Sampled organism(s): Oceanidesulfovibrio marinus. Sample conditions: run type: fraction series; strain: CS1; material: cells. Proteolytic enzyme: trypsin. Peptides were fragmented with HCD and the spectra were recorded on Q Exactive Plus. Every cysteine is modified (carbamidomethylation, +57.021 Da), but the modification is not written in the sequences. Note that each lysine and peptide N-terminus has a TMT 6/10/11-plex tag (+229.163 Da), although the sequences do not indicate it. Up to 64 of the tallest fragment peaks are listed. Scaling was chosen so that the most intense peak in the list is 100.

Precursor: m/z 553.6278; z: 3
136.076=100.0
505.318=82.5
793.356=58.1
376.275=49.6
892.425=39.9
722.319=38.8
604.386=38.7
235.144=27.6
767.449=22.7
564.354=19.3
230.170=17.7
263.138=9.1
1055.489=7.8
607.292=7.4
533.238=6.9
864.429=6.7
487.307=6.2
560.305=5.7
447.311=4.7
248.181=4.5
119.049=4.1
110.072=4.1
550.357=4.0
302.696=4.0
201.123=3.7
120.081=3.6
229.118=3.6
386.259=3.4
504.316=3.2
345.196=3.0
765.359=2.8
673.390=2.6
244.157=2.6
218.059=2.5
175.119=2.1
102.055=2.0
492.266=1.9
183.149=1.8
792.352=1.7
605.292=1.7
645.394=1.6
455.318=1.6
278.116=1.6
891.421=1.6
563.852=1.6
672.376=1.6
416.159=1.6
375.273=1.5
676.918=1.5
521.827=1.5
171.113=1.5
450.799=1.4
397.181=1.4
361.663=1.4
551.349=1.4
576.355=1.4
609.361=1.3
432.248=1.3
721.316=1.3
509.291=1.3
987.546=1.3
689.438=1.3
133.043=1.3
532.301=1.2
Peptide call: DFDDAVYVEK
Assignment confidence: very high, 99%
Runners-up: n/a
PTMs: only the fixed ones
Error: +0.6 ppm
Backbone bonds with an ion: 9 of 9
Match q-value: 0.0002
Organism: Oceanidesulfovibrio marinus
Measured neutral mass: 1657.862 Da
Stretches of unproven order: none
Peak labels:
136.076=100.0 [immonium Y]
505.318=82.5 [y2]
793.356=58.1 [b5]
376.275=49.6 [y1]
892.425=39.9 [b6]
722.319=38.8 [b4]
604.386=38.7 [y3]
235.144=27.6 [int(VY-CO)]
767.449=22.7 [y4]
564.354=19.3 [unknown]
230.170=17.7 [cleaved tag]
263.138=9.1 [int(VY)]
1055.489=7.8 [b7]
607.292=7.4 [b3]
533.238=6.9 [unknown]
864.429=6.7 [a6]
487.307=6.2 [y2-H2O]
560.305=5.7 [unknown]
447.311=4.7 [unknown]
248.181=4.5 [unknown]
119.049=4.1 [unknown]
110.072=4.1 [unknown]
550.357=4.0 [unknown]
302.696=4.0 [y3^2+]
201.123=3.7 [int(VE-CO)]
120.081=3.6 [immonium F]
229.118=3.6 [int(VE)]
386.259=3.4 [unknown]
504.316=3.2 [unknown]
345.196=3.0 [b1]
765.359=2.8 [a5]
673.390=2.6 [unknown]
244.157=2.6 [y2-H2O^2+]
218.059=2.5 [unknown]
175.119=2.1 [unknown]
102.055=2.0 [immonium E]
492.266=1.9 [b2]
183.149=1.8 [unknown]
792.352=1.7 [unknown]
605.292=1.7 [unknown]
645.394=1.6 [unknown]
455.318=1.6 [unknown]
278.116=1.6 [unknown]
891.421=1.6 [unknown]
563.852=1.6 [unknown]
672.376=1.6 [unknown]
416.159=1.6 [unknown]
375.273=1.5 [unknown]
676.918=1.5 [unknown]
521.827=1.5 [unknown]
171.113=1.5 [int(AV)]
450.799=1.4 [unknown]
397.181=1.4 [unknown]
361.663=1.4 [unknown]
551.349=1.4 [unknown]
576.355=1.4 [unknown]
609.361=1.3 [unknown]
432.248=1.3 [unknown]
721.316=1.3 [unknown]
509.291=1.3 [unknown]
987.546=1.3 [unknown]
689.438=1.3 [unknown]
133.043=1.3 [unknown]
532.301=1.2 [unknown]